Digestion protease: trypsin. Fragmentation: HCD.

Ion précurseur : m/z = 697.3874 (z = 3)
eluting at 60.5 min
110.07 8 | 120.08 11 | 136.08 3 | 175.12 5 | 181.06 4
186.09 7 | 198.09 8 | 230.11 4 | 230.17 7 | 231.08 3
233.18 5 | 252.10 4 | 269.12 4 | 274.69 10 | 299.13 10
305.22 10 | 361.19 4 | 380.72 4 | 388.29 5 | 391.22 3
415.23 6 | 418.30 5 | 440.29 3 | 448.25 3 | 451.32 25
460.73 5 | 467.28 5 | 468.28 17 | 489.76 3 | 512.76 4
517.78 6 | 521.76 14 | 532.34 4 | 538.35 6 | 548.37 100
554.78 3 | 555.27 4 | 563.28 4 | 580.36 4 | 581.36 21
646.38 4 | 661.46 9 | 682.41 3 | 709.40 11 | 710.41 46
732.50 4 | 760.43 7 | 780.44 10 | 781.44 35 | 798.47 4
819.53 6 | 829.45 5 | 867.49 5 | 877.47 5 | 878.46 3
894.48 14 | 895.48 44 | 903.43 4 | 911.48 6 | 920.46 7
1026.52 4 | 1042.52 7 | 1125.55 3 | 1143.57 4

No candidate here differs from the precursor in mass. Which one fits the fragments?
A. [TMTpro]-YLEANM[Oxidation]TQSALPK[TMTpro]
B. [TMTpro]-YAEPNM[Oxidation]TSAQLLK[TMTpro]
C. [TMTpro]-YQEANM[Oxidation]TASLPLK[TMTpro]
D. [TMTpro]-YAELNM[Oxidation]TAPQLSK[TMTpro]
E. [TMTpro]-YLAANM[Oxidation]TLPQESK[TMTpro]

Choice A, [TMTpro]-YLEANM[Oxidation]TQSALPK[TMTpro].

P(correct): 0.99
Fragment assignments:
ion	m/z
imm. Y	136.08
int(AN)	186.09
int(TQ)	230.11
y2 2+	274.69
tag ion	305.22
a1	440.29
y1	451.32
b1	468.28
y2	548.37
b2	581.36
y3	661.46
a3	682.41
b3	710.41
y4	732.50
b4	781.44
y5	819.53
a5	867.49
b5-H2O	877.47
b5-NH3	878.46
b5	895.48
b6	1042.52
b7-H2O	1125.55
b7	1143.57